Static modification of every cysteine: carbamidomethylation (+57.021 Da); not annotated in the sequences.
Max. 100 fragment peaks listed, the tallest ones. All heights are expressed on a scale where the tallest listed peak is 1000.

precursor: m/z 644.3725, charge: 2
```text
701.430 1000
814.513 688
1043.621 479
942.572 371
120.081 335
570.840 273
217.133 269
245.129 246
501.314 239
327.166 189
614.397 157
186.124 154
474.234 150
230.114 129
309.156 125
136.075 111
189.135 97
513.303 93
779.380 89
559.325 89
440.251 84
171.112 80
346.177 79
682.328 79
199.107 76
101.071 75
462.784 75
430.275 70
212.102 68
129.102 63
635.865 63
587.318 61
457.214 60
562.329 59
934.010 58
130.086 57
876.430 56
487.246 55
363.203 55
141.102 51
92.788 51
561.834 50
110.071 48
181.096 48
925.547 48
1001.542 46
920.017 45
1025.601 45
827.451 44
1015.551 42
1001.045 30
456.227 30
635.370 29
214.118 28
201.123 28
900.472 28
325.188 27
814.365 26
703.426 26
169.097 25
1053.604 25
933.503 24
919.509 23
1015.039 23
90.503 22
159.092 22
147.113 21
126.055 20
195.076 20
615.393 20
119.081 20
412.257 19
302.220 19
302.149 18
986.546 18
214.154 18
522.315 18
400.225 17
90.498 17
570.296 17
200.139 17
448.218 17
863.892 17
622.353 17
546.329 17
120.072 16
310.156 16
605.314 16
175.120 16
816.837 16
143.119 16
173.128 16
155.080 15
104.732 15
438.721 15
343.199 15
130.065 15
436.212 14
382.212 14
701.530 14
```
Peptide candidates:
1) FPTQISLAQLR(me) [very strong]
Modifications: methylation on R11
Bond coverage: 10 of 10
Protein: Transcription intermediary factor 1-alpha (TRIM24, O15164)
Position in protein: 459-469
Organism: Homo sapiens
Neutral mass: 1286.730 Da
What each peak is: 101.071: imm Q, 120.081: imm F, 171.112: internal-PT-CO, 173.128: internal-IS-CO, 181.096: internal-PT-H2O, 189.135: y1, 199.107: internal-PT, 201.123: internal-IS, 212.102: internal-TQ-H2O, 217.133: a2, 230.114: internal-TQ, 245.129: b2, 302.220: y2, 309.156: internal-PTQ-H2O, 325.188: internal-TQI-H2O, 327.166: internal-PTQ, 343.199: internal-TQI, 346.177: b3, 430.275: y3, 440.251: internal-PTQI, 456.227: b4-H2O, 462.784: y8-H2O++, 474.234: b4, 501.314: y4, 513.303: y9-H2O++, 522.315: y9++, 559.325: a5, 561.834: y10-H2O++, 562.329: y10-NH3++, 570.296: b5-NH3, 570.840: y10++, 587.318: b5, 614.397: y5, 635.370: p-H2O++, 635.865: p-NH3++, 701.430: y6, 814.513: y7, 925.547: y8-NH3, 942.572: y8, 1025.601: y9-H2O, 1043.621: y9

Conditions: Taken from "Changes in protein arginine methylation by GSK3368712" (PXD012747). The biological source of the sample is Homo sapiens. The sample was digested using trypsin. Precursors were fragmented using HCD.